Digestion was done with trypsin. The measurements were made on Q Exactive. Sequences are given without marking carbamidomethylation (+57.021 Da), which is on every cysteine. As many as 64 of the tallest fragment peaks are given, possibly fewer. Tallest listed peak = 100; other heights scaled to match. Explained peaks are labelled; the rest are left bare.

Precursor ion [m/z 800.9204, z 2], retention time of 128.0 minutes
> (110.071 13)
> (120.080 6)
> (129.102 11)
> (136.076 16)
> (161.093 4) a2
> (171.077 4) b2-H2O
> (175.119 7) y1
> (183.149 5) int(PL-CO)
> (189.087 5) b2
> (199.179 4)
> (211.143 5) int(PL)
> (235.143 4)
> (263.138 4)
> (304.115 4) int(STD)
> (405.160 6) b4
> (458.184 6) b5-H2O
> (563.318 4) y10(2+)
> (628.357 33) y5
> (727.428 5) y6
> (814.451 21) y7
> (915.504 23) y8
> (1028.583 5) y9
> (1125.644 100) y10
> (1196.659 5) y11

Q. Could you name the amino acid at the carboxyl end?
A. It is arginine (R).

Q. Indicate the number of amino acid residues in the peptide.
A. The peptide has 15 residues.

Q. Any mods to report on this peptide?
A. Negative.

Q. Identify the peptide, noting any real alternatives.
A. TSTDAPLTSVPVWAR, probability 0.98

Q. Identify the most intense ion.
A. m/z 1125.644 = y10; the last 10 residues (PLTSVPVWAR), charge 1+.

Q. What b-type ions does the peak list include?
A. b2 and b4.

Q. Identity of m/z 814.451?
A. That peak, m/z 814.451, is y7: the last 7 residues (SVPVWAR), charge 1+.

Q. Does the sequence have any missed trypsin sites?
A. No site was missed.